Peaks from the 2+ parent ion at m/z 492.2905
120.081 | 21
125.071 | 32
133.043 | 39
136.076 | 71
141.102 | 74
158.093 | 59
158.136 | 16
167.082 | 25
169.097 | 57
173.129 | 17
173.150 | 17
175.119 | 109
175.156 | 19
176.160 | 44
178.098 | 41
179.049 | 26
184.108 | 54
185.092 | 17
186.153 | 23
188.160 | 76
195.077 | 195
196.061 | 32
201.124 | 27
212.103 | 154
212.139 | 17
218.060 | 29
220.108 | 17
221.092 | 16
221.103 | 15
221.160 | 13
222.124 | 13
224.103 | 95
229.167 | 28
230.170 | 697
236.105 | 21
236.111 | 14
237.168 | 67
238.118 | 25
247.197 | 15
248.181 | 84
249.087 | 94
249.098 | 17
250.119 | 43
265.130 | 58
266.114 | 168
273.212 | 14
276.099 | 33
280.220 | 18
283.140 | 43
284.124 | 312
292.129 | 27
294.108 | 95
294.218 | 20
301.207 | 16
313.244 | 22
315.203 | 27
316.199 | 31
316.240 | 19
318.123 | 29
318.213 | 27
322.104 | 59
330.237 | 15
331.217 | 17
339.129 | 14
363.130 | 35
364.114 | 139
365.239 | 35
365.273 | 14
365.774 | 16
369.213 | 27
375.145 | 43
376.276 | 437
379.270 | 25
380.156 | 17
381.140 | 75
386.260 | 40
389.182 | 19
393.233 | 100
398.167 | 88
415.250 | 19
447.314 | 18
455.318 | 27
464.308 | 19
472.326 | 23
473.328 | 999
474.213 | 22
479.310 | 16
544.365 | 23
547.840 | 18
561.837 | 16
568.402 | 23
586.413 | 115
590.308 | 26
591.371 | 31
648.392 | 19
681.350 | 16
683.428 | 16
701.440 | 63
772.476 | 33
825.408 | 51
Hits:
1) NPADLPK[TMT6plex], 98%
Elemental formula: C41[13C]4H75N10[15N]O13
Calculated monoisotopic mass: 982.5650 Da
Intensity explained: 56%
Bond coverage: 5 of 6
Organism: Mus musculus
Order not shown by the fragments: N1-P2
Fragment ions:
mz,ion
376.276,y1
473.328,y2
586.413,y3
701.440,y4
772.476,y5
212.103,b2
283.140,b3
398.167,b4
455.318,y2-H2O
568.402,y3-H2O
683.428,y4-H2O
195.077,b2-NH3
265.130,b3-H2O
266.114,b3-NH3
380.156,b4-H2O
381.140,b4-NH3
184.108,a2
284.124,int(PAD)
230.170,intact tag

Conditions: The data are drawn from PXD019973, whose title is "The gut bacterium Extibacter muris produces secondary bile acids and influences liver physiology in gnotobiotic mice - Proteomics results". Origin (species): Mus musculus. Conditions of this sample: material: liver. Digested with trypsin. Mass spectrometer used: Q Exactive HF.